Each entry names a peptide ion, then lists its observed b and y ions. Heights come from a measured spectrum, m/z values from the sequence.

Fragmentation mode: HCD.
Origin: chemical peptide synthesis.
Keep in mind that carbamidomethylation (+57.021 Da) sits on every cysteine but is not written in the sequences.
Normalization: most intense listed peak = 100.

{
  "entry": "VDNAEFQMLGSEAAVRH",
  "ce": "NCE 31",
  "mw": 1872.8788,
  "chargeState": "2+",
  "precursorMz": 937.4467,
  "peaks": [[156.077, 24, "y1"], [215.103, 8, "b2"], [312.178, 24, "y2"], [329.146, 23, "b3"], [400.183, 18, "b4"], [411.246, 9, "y3"], [482.283, 13, "y4"], [529.225, 17, "b5"], [553.320, 18, "y5"], [673.338, 4, "y12^2"], [676.294, 7, "b6"], [682.363, 9, "y6"], [737.859, 3, "y13^2"], [769.395, 17, "y7"], [773.378, 3, "y14^2"], [804.352, 9, "b7"], [826.417, 100, "y8"], [830.399, 5, "y15^2"], [887.912, 4, "y16^2"], [935.393, 8, "b8"], [939.501, 63, "y9"], [1048.477, 3, "b9"], [1070.541, 57, "y10"], [1198.600, 43, "y11"], [1345.668, 50, "y12"], [1474.711, 18, "y13"], [1545.748, 3, "y14"], [1718.817, 2, "b16"]]
}

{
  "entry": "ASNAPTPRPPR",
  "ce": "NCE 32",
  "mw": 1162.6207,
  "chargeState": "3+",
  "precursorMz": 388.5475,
  "peaks": [[159.076, 19, "b2"], [175.119, 20, "y1"], [272.172, 2, "y2"], [273.119, 8, "b3"], [311.693, 14, "y5^2"], [344.156, 2, "b4"], [362.217, 11, "y6^2"], [369.224, 17, "y3"], [410.743, 74, "y7^2"], [446.262, 61, "y8^2"], [503.283, 100, "y9^2"], [546.799, 66, "y10^2"], [622.378, 6, "y5"], [723.426, 2, "y6"], [820.479, 9, "y7"]]
}

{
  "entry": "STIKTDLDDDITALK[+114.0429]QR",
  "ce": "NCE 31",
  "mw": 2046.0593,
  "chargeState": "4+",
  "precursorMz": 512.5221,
  "peaks": [[175.119, 12, "y1"], [189.087, 32, "b2"], [273.161, 4, "y3^2"], [303.178, 43, "y2"], [323.674, 3, "b6^2"], [329.703, 21, "y4^2"], [365.222, 10, "y5^2"], [415.746, 16, "y6^2"], [430.266, 4, "b4"], [472.288, 3, "y7^2"], [495.243, 3, "b9^2"], [531.314, 4, "b5"], [545.315, 100, "y3"], [552.756, 4, "b10^2"], [582.639, 2, "y14^3"], [644.828, 4, "y10^2"], [646.341, 40, "b6"], [658.399, 79, "y4"], [659.822, 5, "b12^2"], [729.437, 77, "y5"], [759.425, 9, "b7"], [809.408, 3, "y13^2"], [830.484, 83, "y6"], [874.452, 6, "b8"], [943.568, 3, "y7"], [989.479, 5, "b9"], [1104.505, 25, "b10"]]
}

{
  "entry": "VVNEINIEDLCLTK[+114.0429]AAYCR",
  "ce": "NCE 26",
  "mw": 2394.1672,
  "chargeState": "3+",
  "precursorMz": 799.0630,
  "peaks": [[175.119, 10, "y1"], [199.144, 66, "b2"], [313.187, 31, "b3"], [335.150, 19, "y2"], [441.716, 8, "y6^2"], [442.230, 55, "b4"], [492.240, 12, "y7^2"], [498.213, 36, "y3"], [548.782, 8, "y8^2"], [555.314, 18, "b5"], [569.250, 40, "y4"], [628.797, 11, "y9^2"], [640.287, 59, "y5"], [669.357, 9, "b6"], [685.339, 12, "y10^2"], [742.853, 13, "y11^2"], [782.441, 9, "b7"], [807.374, 44, "y12^2"], [863.916, 33, "y13^2"], [882.425, 26, "y6"], [911.483, 2, "b8"], [920.938, 100, "y14^2"], [977.480, 62, "y15^2"], [983.473, 38, "y7"], [1026.510, 4, "b9"], [1042.001, 24, "y16^2"], [1096.557, 18, "y8"], [1099.022, 90, "y17^2"], [1139.594, 2, "b10"], [1148.557, 6, "y18^2"], [1256.587, 24, "y9"], [1299.625, 2, "b11"], [1369.672, 8, "y10"], [1484.698, 9, "y11"], [1613.741, 12, "y12"], [1726.825, 2, "y13"], [1840.868, 2, "y14"]]
}

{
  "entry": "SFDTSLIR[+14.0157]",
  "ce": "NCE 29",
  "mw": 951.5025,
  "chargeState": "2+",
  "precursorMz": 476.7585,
  "peaks": [[189.135, 7, "y1"], [235.108, 17, "b2"], [302.219, 4, "y2"], [350.135, 8, "b3"], [415.303, 6, "y3"], [502.335, 17, "y4"], [603.382, 34, "y5"], [718.409, 100, "y6"]]
}

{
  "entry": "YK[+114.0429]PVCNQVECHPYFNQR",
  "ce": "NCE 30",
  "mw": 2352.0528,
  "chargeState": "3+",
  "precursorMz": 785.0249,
  "peaks": [[136.074, 5, "imm Y"], [175.119, 3, "y1"], [303.178, 2, "y2"], [406.208, 17, "b2"], [412.706, 2, "y6^2"], [417.220, 3, "y3"], [561.251, 1, "y8^2"], [564.289, 7, "y4"], [625.772, 2, "y9^2"], [675.306, 2, "y10^2"], [727.352, 4, "y5"], [739.336, 1, "y11^2"], [796.357, 3, "y12^2"], [824.405, 40, "y6"], [876.372, 20, "y13^2"], [925.907, 6, "y14^2"], [961.464, 9, "y7"], [974.433, 100, "y15^2"], [1121.495, 8, "y8"], [1250.537, 12, "y9"], [1349.606, 5, "y10"]]
}

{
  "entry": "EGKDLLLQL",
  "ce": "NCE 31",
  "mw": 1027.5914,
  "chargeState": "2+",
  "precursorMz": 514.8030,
  "peaks": [[132.102, 23, "y1"], [187.071, 5, "b2"], [260.160, 15, "y2"], [315.166, 2, "b3"], [385.226, 2, "b7^2"], [430.193, 14, "b4"], [543.277, 30, "b5"], [656.361, 100, "b6"], [769.445, 36, "b7"], [842.535, 3, "y7"], [897.504, 6, "b8"]]
}

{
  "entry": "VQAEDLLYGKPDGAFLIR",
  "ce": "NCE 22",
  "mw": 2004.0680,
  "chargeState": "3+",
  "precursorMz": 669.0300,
  "peaks": [[228.134, 38, "b2"], [299.171, 6, "b3"], [428.214, 3, "b4"], [444.751, 6, "y8^2"], [537.309, 8, "y10^2"], [618.840, 12, "y11^2"], [656.325, 1, "b6"], [675.382, 8, "y12^2"], [676.414, 4, "y6"], [731.924, 4, "y13^2"], [769.409, 3, "b7"], [789.438, 9, "y14^2"], [853.959, 15, "y15^2"], [888.494, 9, "y8"], [889.478, 100, "y16^2"], [932.472, 3, "b8"], [953.507, 5, "y17^2"]]
}

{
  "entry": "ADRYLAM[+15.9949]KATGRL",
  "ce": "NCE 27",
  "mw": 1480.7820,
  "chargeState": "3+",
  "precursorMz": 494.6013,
  "peaks": [[132.102, 3, "y1"], [259.158, 1, "y5^2"], [310.164, 1, "b5^2"], [323.206, 15, "y6^2"], [343.172, 3, "b3"], [345.224, 10, "y3"], [345.682, 4, "b6^2"], [396.723, 14, "y7^2"], [419.200, 7, "b7^2"], [432.242, 8, "y8^2"], [446.272, 58, "y4"], [483.247, 12, "b8^2"], [488.784, 1, "y9^2"], [506.236, 3, "b4"], [517.309, 100, "y5"], [518.766, 25, "b9^2"], [569.290, 2, "b10^2"], [570.316, 3, "y10^2"], [619.320, 14, "b5"], [645.404, 26, "y6"], [690.357, 31, "b6"], [792.440, 3, "y7"], [837.392, 22, "b7"]]
}

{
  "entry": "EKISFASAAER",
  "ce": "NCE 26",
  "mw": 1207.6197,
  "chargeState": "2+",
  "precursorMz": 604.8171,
  "peaks": [[175.119, 2, "y1"], [258.145, 5, "b2"], [371.229, 10, "b3"], [446.236, 2, "y4"], [458.261, 1, "b4"], [533.268, 5, "y5"], [540.296, 3, "y10^2"], [604.305, 9, "y6"], [605.329, 100, "b5"], [751.373, 6, "y7"], [838.405, 20, "y8"], [951.489, 15, "y9"]]
}

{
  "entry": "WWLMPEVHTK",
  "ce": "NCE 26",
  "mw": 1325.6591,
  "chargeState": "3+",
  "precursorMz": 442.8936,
  "peaks": [[147.113, 5, "y1"], [193.113, 2, "y3^2"], [242.648, 8, "y4^2"], [248.160, 6, "y2"], [355.695, 76, "y6^2"], [373.166, 19, "b2"], [385.219, 12, "y3"], [421.215, 20, "y7^2"], [477.758, 7, "y8^2"], [484.288, 14, "y4"], [486.250, 15, "b3"], [570.797, 8, "y9^2"], [590.784, 14, "b9^2"], [613.330, 9, "y5"], [617.290, 3, "b4"], [710.383, 100, "y6"], [841.424, 19, "y7"], [954.508, 4, "y8"]]
}

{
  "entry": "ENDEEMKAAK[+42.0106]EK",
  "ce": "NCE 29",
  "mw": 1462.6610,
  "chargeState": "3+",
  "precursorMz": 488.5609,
  "peaks": [[147.113, 24, "y1"], [259.153, 2, "y4^2"], [276.155, 19, "y2"], [358.719, 14, "y6^2"], [424.239, 14, "y7^2"], [446.261, 17, "y3"], [488.760, 100, "y8^2"], [517.298, 19, "y4"], [553.282, 15, "y9^2"], [588.335, 29, "y5"], [594.764, 11, "b10^2"], [610.795, 31, "y10^2"], [667.816, 7, "y11^2"], [716.430, 3, "y6"], [847.471, 2, "y7"]]
}

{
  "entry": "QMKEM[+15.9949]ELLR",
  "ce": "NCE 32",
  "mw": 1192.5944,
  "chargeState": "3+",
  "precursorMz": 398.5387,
  "peaks": [[175.119, 56, "y1"], [201.147, 2, "y3^2"], [259.126, 3, "b4^2"], [288.203, 100, "y2"], [401.287, 71, "y3"], [467.755, 14, "y7^2"], [530.330, 46, "y4"], [533.275, 3, "y8^2"], [677.365, 5, "y5"], [806.408, 9, "y6"]]
}